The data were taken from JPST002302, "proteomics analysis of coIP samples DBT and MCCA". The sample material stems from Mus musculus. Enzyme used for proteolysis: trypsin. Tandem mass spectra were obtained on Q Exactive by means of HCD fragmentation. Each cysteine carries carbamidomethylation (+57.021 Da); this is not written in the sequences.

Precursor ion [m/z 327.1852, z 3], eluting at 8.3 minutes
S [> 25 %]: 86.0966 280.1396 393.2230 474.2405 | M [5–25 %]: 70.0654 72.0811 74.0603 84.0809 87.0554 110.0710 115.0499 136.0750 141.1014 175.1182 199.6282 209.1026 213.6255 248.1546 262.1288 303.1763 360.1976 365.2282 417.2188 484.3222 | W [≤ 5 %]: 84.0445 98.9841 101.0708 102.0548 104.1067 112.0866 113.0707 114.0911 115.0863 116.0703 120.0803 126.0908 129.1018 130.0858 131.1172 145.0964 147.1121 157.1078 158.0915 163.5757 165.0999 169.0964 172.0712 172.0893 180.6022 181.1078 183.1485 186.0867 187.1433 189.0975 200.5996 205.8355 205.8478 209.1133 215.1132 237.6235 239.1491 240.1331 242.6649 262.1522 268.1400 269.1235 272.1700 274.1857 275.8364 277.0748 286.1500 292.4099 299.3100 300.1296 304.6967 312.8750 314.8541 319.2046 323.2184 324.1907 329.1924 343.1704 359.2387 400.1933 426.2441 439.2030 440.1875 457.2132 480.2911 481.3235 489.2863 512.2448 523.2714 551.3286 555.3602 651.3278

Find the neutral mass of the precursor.
978.534 Da = 3 × (m/z − 1.00728).

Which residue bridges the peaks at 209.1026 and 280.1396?
The residue matching the gap of 71.0370 is alanine (A), residue mass 71.0371.

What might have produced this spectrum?
HAALLGGGQR
Match probability: 99%

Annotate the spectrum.
imm(L/I) (86.0966) | y5 (474.2405) | b4 (393.2230) | b3 (280.1396) | b2 (209.1026) | b3-18 (262.1288) | imm(H) (110.0710) | y1 (175.1182) | y4 (417.2188) | y3 (360.1976) | int GG (115.0499) | a4 (365.2282) | int GG-28 (87.0554) | y2 (303.1763) | imm(R-17) (112.0866) | y4^2 (209.1133) | imm(Q-17) (84.0445) | imm(Q) (101.0708) | a2 (181.1078) | y2-17 (286.1500) | int GQ (186.0867) | y1-17 (158.0915) | y5-17 (457.2132) | y3-17 (343.1704) | y3^2 (180.6022) | y3-17^2 (172.0893) | y4-17^2 (200.5996) | int GGGQ (300.1296) | int GGG (172.0712) | y4-17 (400.1933) | y5^2 (237.6235) | y1-18 (157.1078)

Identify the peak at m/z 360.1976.
The ion at m/z 360.1976 is y3, corresponding to the last 3 residues (GQR), charge 1+.

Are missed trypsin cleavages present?
No missed sites.